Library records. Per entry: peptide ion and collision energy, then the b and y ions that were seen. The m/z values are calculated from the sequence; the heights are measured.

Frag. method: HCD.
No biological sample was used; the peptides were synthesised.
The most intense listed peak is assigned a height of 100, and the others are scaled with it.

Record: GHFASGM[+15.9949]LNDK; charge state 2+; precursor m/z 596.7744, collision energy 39
147.113:8 (y(1)+) / 195.088:100 (b(2)+) / 262.140:12 (y(2)+) / 279.127:1 (b(6)++) /
342.156:26 (b(3)+) / 376.183:14 (y(3)+) / 413.193:4 (b(4)+) / 489.267:8 (y(4)+) /
500.225:2 (b(5)+) / 557.247:3 (b(6)+) / 693.324:2 (y(6)+) / 704.282:3 (b(7)+) /
780.356:3 (y(7)+) / 851.393:4 (y(8)+) / 998.461:3 (y(9)+)

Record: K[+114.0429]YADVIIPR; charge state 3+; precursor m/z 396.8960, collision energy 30
136.074:5 (Imm-Y) / 136.589:3 (y(2)++) / 175.119:41 (y(1)+) / 193.132:2 (y(3)++) /
249.674:2 (y(4)++) / 272.172:100 (y(2)+) / 385.256:96 (y(3)+) / 406.208:13 (b(2)+) /
477.246:13 (b(3)+) / 498.340:74 (y(4)+) / 592.273:42 (b(4)+) / 597.408:10 (y(5)+) /
691.341:43 (b(5)+) / 712.435:10 (y(6)+) / 783.472:2 (y(7)+) / 804.425:11 (b(6)+)

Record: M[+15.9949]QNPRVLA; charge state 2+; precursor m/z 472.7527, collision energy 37
203.139:8 (y(2)+) / 276.101:14 (b(2)+) / 322.153:9 (b(5)++) / 371.687:4 (b(6)++) /
390.144:7 (b(3)+) / 458.309:4 (y(4)+) / 555.361:100 (y(5)+) / 643.298:10 (b(5)+) /
669.404:61 (y(6)+) / 742.366:6 (b(6)+) / 797.463:10 (y(7)+)

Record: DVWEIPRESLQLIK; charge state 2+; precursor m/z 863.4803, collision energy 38
147.113:100 (y(1)+) / 215.103:27 (b(2)+) / 260.197:62 (y(2)+) / 373.281:17 (y(3)+) /
401.182:59 (b(3)+) / 501.340:6 (y(4)+) / 530.225:74 (b(4)+) / 542.330:6 (y(9)++) /
598.872:8 (y(10)++) / 643.309:10 (b(5)+) / 663.393:1 (y(11)++) / 677.344:5 (b(11)++) /
701.456:1 (y(6)+) / 756.433:11 (y(12)++) / 805.967:4 (y(13)++) / 830.498:2 (y(7)+) /
896.462:2 (b(7)+) / 986.599:2 (y(8)+) / 1025.505:4 (b(8)+) / 1083.652:78 (y(9)+) /
1112.537:19 (b(9)+) / 1196.736:21 (y(10)+) / 1225.621:53 (b(10)+) / 1353.680:80 (b(11)+) /
1466.764:37 (b(12)+) / 1511.858:12 (y(12)+) / 1579.848:2 (b(13)+)

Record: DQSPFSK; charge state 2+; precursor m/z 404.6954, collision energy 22
147.113:7 (y(1)+) / 234.145:16 (y(2)+) / 239.637:2 (y(4)++) / 244.093:45 (b(2)+) /
331.125:7 (b(3)+) / 347.182:2 (y(6)++) / 381.213:7 (y(3)+) / 478.266:39 (y(4)+) /
565.298:100 (y(5)+)

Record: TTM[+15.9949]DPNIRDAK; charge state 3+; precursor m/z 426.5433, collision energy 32
147.113:25 (y(1)+) / 203.103:19 (b(2)+) / 218.150:71 (y(2)+) / 333.177:3 (y(3)+) /
358.706:1 (y(6)++) / 407.233:100 (y(7)++) / 464.746:17 (y(8)++) / 465.165:2 (b(4)+) /
489.278:10 (y(4)+) / 538.264:16 (y(9)++) / 588.788:6 (y(10)++) / 602.362:9 (y(5)+) /
716.405:16 (y(6)+) / 813.458:63 (y(7)+) / 928.485:10 (y(8)+)

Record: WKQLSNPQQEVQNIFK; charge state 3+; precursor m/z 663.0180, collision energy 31
147.113:47 (y(1)+) / 261.158:17 (y(4)++) / 294.181:40 (y(2)+) / 325.187:6 (y(5)++) /
374.721:6 (y(6)++) / 379.203:10 (b(6)++) / 407.265:7 (y(3)+) / 427.730:7 (b(7)++) /
503.272:9 (y(8)++) / 521.308:26 (y(4)+) / 555.788:8 (b(9)++) / 567.301:6 (y(9)++) /
615.828:93 (y(10)++) / 620.309:14 (b(10)++) / 643.356:10 (b(5)+) / 649.367:42 (y(5)+) /
748.435:56 (y(6)+) / 757.399:100 (b(6)+) / 854.452:8 (b(7)+) / 877.478:74 (y(7)+) /
982.510:15 (b(8)+) / 1005.536:75 (y(8)+) / 1133.595:11 (y(9)+) / 1230.648:8 (y(10)+)

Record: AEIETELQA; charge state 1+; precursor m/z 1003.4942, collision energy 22
201.087:2 (b(2)+) / 218.114:5 (y(2)+) / 314.171:3 (b(3)+) / 331.198:5 (y(3)+) /
443.214:12 (b(4)+) / 460.240:6 (y(4)+) / 544.261:20 (b(5)+) / 561.288:11 (y(5)+) /
673.304:88 (b(6)+) / 690.330:5 (y(6)+) / 786.388:100 (b(7)+) / 803.415:12 (y(7)+) /
914.447:73 (b(8)+)

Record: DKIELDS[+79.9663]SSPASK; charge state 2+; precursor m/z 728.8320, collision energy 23
147.113:29 (y(1)+) / 234.145:36 (y(2)+) / 244.129:100 (b(2)+) / 357.213:86 (b(3)+) /
402.235:88 (y(4)+) / 486.256:69 (b(4)+) / 489.267:53 (y(5)+) / 599.340:75 (b(5)+) /
714.367:92 (b(6)+) / 743.297:57 (y(7)+) / 858.324:77 (y(8)+) / 971.408:98 (y(9)+) /
1100.451:98 (y(10)+) / 1213.535:77 (y(11)+) / 1223.519:21 (b(11)+)

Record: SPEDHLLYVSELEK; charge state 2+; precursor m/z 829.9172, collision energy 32
147.113:57 (y(1)+) / 185.092:23 (b(2)+) / 276.155:45 (y(2)+) / 314.135:13 (b(3)+) /
389.239:51 (y(3)+) / 429.162:26 (b(4)+) / 478.230:12 (b(8)++) / 518.282:20 (y(4)+) /
527.764:5 (b(9)++) / 566.221:60 (b(5)+) / 571.280:8 (b(10)++) / 605.314:61 (y(5)+) /
615.840:20 (y(10)++) / 635.801:9 (b(11)++) / 673.354:18 (y(11)++) / 679.305:80 (b(6)+) /
704.383:39 (y(6)+) / 737.875:6 (y(12)++) / 786.401:48 (y(13)++) / 792.389:73 (b(7)+) /
867.446:74 (y(7)+) / 955.452:60 (b(8)+) / 980.530:100 (y(8)+) / 1054.520:47 (b(9)+) /
1093.614:60 (y(9)+) / 1141.552:12 (b(10)+) / 1230.673:31 (y(10)+) / 1270.595:40 (b(11)+) /
1345.700:20 (y(11)+) / 1383.679:17 (b(12)+) / 1474.742:17 (y(12)+) / 1512.722:13 (b(13)+)

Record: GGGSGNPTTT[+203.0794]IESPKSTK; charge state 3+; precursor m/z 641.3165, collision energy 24
115.050:8 (b(2)+) / 147.113:2 (y(1)+) / 172.072:11 (b(3)+) / 248.160:3 (y(2)+) /
259.104:28 (b(4)+) / 316.125:16 (b(5)+) / 324.190:2 (y(6)++) / 335.193:7 (y(3)+) /
430.168:35 (b(6)+) / 527.221:2 (b(7)+) / 560.340:18 (y(5)+) / 597.317:6 (y(9)++) /
628.269:3 (b(8)+) / 647.372:23 (y(6)+) / 698.364:2 (y(11)++) / 729.316:3 (b(9)+) /
746.891:100 (y(12)++) / 776.415:21 (y(7)+) / 794.378:6 (b(15)++) / 803.912:37 (y(13)++) /
832.423:53 (y(14)++) / 875.939:7 (y(15)++) / 889.499:13 (y(8)+) / 904.450:8 (y(16)++)

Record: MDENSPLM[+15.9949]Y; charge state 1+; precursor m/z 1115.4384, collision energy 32
247.075:5 (b(2)+) / 329.117:76 (y(2)+) / 376.117:7 (b(3)+) / 442.201:11 (y(3)+) /
490.160:6 (b(4)+) / 539.253:100 (y(4)+) / 577.192:9 (b(5)+) / 626.285:21 (y(5)+) /
787.329:7 (b(7)+)